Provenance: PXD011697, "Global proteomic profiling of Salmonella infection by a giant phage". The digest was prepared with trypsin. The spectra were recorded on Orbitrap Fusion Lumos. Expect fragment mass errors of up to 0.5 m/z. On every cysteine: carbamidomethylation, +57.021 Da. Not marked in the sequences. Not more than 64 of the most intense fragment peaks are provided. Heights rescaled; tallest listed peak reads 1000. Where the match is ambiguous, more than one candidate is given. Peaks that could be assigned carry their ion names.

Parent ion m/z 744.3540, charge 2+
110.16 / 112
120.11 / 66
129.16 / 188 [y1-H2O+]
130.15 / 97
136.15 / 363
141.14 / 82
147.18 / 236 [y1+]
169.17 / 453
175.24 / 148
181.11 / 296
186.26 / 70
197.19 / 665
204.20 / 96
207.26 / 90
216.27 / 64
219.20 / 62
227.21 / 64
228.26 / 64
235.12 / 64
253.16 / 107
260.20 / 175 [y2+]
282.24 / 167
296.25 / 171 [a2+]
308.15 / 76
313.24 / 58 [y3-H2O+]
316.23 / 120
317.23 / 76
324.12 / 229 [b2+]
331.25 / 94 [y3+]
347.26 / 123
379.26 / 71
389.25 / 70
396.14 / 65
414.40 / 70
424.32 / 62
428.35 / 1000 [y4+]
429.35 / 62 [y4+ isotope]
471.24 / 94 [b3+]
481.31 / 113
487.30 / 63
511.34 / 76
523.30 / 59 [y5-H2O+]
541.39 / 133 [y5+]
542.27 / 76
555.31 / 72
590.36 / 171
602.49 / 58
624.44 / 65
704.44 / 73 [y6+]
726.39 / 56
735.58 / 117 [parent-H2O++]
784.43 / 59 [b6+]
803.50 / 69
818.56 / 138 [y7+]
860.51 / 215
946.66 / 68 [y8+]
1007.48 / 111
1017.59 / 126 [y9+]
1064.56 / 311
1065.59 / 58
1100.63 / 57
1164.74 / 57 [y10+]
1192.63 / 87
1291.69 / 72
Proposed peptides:
- YCM[Oxidation]AQNYLPAIK: 0.99
Elemental formula: C66H102N16O19S2 | Monoisotopic mass: 1486.6949 Da | Matched intensity: 36%